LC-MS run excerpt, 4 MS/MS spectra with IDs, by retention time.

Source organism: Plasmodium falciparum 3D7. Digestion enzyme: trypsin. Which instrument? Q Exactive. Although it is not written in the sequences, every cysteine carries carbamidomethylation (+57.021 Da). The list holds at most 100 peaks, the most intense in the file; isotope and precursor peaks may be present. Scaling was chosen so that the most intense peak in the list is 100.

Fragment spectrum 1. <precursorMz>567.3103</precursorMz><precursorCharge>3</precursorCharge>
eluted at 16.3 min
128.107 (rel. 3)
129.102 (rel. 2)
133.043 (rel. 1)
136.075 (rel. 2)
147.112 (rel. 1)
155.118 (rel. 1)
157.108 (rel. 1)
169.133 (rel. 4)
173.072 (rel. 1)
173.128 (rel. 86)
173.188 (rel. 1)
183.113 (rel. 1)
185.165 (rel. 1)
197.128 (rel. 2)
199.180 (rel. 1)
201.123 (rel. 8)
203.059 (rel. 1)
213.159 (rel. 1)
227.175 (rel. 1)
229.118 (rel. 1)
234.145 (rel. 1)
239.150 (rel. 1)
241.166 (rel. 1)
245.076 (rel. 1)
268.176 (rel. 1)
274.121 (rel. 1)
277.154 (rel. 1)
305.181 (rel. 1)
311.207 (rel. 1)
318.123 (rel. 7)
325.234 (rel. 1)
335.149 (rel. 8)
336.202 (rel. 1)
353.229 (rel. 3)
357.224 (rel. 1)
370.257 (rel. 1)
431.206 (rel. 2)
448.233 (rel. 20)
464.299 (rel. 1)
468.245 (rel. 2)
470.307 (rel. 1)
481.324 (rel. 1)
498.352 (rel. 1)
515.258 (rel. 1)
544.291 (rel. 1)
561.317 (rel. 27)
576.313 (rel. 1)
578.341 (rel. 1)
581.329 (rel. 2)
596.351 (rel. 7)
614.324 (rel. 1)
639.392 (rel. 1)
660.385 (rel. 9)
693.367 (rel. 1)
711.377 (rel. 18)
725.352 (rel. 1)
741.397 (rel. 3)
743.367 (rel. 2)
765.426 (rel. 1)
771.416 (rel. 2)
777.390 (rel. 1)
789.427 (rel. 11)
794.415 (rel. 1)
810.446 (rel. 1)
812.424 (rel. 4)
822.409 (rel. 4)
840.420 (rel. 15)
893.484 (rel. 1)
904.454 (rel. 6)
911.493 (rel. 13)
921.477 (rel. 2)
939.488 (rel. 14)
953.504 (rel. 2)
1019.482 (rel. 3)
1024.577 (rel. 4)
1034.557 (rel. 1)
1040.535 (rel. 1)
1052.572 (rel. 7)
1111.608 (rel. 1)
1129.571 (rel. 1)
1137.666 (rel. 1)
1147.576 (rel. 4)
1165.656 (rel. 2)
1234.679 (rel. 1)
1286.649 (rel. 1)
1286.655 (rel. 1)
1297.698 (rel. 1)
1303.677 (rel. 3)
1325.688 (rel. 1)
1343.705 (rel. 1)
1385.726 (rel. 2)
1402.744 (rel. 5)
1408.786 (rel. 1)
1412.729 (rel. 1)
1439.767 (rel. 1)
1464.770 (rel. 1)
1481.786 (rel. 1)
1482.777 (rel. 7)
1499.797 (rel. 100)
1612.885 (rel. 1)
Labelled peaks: immonium C(cam) 133.04; y1-H2O 157.11; internal-PV-CO 169.13; a2 173.13; b2-H2O 183.11; internal-VL-CO 185.17; internal-PV 197.13; internal-LI-CO 199.18; b2 201.12; internal-VL 213.16; internal-LI 227.18; internal-EV 229.12; internal-DE 245.08; internal-IC 274.12; y2-NH3 318.12; y2 335.15; internal-PVR 353.23; y3-NH3 431.21; y3 448.23; internal-PVRK 481.32; internal-RKDD 515.26; y4-NH3 544.29; y4 561.32; internal-PVRKD 596.35; y5 660.39; y11-NH3²⁺ 693.37; internal-PVRKDD 711.38; y12-H2O²⁺ 741.40; y6-H2O 771.42; y6 789.43; b8-H2O 893.48; y7 904.45; b8 911.49; y8 1019.48; b9 1040.54; y9-H2O 1129.57; y9 1147.58; b11-H2O 1234.68; y10-NH3 1286.65; y10 1303.68; y11-NH3 1385.73; y11 1402.74; y12-H2O 1481.79; y12-NH3 1482.78; y12 1499.80; y13 1612.89
Leading candidate: SLPVRKDDEVLICR (firm, 99%)
Modifications: only the fixed ones | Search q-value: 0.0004 | Taxon: Plasmodium falciparum | Order not fixed by the main ion series: C13-R14

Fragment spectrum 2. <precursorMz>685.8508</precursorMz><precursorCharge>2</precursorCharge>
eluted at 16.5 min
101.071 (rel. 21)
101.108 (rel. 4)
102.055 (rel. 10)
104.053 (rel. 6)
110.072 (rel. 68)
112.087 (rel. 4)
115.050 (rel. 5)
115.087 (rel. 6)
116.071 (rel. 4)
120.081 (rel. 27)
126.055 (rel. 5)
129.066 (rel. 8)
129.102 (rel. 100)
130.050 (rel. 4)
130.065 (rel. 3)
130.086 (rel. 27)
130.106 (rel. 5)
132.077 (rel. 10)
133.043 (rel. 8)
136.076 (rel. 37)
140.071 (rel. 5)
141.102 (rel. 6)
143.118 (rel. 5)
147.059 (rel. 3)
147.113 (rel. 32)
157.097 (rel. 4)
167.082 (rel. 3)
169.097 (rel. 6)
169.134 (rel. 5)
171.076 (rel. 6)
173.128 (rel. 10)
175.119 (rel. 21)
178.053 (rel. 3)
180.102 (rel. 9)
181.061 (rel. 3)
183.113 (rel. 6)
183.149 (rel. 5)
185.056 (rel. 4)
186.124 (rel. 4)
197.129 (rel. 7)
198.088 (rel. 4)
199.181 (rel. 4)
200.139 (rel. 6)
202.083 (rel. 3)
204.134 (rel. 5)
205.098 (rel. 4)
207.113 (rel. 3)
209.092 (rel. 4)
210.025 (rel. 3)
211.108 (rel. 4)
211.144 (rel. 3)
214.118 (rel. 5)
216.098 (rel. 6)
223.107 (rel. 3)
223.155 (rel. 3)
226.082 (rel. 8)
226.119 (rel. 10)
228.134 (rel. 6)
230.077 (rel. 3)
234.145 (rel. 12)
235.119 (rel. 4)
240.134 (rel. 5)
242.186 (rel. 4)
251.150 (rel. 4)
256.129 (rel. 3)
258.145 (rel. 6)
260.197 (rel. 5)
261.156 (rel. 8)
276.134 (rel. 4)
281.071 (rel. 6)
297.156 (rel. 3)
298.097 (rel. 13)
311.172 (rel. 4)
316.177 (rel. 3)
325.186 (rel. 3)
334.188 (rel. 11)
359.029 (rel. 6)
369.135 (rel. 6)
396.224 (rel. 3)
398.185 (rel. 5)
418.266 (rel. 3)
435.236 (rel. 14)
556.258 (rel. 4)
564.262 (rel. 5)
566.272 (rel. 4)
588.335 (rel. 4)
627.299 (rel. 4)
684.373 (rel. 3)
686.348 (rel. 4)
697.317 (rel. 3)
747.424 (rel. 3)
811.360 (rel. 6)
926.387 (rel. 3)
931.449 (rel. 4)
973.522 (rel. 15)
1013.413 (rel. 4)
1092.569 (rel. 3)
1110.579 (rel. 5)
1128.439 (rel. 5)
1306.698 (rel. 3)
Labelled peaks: immonium K 101.11; immonium E 102.06; immonium M 104.05; immonium H 110.07; y1-H2O 129.10; y1-NH3 130.09; y1 147.11; b2-CH4SO 197.13; y2 234.15; b3-CH4SO 334.19; b3 398.19; y4 418.27; internal-PEISE 556.26; internal-PEISEA 627.30; y7 747.42; y9 973.52; y10-H2O 1092.57; y10 1110.58
Leading candidate: LM[+15.9949]HPEISEALSK (firm, 99%)
Modifications: oxidation on M2 | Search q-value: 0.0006 | Taxon: Plasmodium falciparum | Order not fixed by the main ion series: L1-M2, P4-E5, I6-E8, A9-L10

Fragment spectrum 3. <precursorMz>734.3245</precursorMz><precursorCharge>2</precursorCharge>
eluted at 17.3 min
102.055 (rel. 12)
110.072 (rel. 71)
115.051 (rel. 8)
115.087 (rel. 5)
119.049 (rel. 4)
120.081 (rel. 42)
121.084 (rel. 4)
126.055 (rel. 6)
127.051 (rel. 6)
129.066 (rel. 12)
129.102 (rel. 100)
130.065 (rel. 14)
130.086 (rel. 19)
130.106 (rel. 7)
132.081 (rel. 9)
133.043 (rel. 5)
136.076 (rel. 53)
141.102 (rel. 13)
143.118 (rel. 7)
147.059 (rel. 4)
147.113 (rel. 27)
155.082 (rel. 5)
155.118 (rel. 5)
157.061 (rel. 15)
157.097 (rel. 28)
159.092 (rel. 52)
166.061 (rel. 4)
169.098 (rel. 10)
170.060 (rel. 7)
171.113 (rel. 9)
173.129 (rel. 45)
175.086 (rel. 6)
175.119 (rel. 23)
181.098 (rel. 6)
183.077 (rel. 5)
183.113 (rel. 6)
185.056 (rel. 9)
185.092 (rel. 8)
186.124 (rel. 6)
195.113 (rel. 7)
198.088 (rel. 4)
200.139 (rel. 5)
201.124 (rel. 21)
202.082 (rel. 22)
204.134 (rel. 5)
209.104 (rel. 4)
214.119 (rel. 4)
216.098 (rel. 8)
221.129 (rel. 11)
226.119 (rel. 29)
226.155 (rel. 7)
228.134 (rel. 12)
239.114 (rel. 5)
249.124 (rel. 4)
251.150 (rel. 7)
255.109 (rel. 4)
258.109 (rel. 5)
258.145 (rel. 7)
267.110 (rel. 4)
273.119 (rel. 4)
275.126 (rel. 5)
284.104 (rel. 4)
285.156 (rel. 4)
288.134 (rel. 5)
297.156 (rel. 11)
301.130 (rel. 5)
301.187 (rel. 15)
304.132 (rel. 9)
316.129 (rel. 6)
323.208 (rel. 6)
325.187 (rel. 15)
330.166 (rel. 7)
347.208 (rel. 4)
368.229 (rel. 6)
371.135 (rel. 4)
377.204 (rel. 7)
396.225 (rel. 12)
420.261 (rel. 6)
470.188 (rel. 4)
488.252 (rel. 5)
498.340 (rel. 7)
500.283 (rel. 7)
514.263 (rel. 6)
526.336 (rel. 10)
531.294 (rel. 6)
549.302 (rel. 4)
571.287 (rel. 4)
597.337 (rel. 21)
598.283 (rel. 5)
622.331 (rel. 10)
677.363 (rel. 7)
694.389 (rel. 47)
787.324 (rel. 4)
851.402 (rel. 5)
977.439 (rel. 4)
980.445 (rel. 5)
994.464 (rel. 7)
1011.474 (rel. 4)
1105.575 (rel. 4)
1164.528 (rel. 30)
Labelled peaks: immonium E 102.06; immonium F 120.08; immonium F 13C 121.08; a2 129.10; a2 13C 130.11; b2 157.10; y1 175.12; b3 304.13; y5 622.33; y7 851.40; y8 980.45; y10 1164.53
Leading candidate: GVM[+15.9949]PSENDFSNVR (good, 90%)
Modifications: oxidation on M3 | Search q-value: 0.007 | Taxon: Plasmodium falciparum | Order not fixed by the main ion series: G1-V2, P4-S5, N7-D8, F9-V12

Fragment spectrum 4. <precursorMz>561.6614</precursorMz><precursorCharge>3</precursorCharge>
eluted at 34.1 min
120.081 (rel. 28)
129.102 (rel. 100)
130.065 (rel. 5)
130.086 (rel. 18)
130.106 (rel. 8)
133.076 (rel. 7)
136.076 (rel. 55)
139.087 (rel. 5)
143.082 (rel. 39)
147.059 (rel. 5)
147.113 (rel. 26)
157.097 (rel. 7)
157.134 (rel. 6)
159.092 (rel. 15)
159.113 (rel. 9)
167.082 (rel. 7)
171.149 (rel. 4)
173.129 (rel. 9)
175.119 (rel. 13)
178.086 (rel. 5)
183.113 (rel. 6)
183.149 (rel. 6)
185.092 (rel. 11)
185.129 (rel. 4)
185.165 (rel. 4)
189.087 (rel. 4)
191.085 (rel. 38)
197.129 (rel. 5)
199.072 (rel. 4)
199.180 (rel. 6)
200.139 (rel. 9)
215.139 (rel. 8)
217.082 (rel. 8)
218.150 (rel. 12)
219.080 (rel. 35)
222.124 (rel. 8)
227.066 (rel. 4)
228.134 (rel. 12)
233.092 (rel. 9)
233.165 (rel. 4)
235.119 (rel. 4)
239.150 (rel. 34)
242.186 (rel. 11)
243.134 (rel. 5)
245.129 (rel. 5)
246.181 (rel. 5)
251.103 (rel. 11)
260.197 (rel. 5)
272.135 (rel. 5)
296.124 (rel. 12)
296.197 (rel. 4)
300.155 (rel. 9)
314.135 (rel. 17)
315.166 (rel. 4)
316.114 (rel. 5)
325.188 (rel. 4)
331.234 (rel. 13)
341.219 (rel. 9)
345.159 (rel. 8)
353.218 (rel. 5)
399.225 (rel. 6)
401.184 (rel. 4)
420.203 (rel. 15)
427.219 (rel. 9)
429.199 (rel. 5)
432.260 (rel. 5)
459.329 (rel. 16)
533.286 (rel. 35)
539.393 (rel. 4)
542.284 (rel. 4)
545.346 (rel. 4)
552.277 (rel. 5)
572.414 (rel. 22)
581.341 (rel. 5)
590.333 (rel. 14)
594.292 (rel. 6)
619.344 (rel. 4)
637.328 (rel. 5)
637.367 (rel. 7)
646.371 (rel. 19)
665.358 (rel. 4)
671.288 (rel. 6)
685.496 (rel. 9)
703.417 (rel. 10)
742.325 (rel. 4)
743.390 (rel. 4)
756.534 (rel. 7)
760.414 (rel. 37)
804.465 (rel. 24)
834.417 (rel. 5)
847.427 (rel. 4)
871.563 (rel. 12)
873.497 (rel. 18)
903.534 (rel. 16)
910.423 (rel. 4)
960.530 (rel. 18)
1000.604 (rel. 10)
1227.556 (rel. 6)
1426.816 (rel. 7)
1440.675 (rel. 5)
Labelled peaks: b2-H2O²⁺ 120.08; y1-H2O 129.10; y1-NH3 130.09; y1-H2O 13C 130.11; y1 147.11; y2-H2O 200.14; y2 218.15; b2-H2O 239.15; internal-PSE-H2O 296.12; internal-DAI 300.16; internal-PSE 314.14; internal-EDA 316.11; y3 331.23; internal-PSEI 427.22; internal-IEDA 429.20; y4 459.33; b5-H2O 552.28; y5 572.41; b6-H2O 665.36; internal-PSEIED 671.29; y6 685.50; y7 756.53; y8 871.56; b8-NH3 910.42; y9 1000.60; y13 1426.82
Leading candidate: QKPSEIEDAIIKLAK (firm, 99%)
Modifications: none | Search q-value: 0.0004 | Taxon: Plasmodium falciparum | Order not fixed by the main ion series: Q1-K2, P3-I6